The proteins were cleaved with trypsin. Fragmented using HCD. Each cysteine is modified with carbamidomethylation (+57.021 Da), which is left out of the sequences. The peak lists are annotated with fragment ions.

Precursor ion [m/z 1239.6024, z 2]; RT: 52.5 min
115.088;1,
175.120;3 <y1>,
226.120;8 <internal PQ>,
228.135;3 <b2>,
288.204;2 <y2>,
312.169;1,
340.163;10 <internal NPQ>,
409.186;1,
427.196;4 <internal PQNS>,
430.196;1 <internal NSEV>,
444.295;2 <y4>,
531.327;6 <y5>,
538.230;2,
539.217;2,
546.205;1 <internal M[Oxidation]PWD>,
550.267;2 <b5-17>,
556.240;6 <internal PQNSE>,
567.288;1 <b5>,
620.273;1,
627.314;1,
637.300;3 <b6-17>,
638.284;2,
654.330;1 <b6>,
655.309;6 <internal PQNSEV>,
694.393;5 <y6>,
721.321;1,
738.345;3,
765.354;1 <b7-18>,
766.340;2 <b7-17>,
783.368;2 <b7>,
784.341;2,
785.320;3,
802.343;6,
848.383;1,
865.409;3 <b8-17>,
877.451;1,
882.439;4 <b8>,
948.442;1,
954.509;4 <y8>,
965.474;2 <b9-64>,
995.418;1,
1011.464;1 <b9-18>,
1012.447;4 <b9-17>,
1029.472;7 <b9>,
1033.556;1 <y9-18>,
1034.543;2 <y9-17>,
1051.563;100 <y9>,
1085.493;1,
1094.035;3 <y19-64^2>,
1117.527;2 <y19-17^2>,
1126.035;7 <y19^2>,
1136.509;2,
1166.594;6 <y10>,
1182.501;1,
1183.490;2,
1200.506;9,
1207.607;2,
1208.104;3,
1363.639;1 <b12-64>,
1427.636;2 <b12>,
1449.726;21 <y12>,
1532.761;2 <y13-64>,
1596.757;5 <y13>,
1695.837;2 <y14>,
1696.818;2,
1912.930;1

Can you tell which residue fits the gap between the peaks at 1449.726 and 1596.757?
The match is methionine (M) with oxidation: gap 147.031, residue mass 147.035.

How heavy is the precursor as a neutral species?
2477.190 Da, calculated as (m/z − 1.00728) × 2.

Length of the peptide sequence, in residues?
Number of residues: 21.

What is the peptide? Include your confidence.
{"LNPQNSEVM[Oxidation]PWDPPYYSGVIR": "99%"}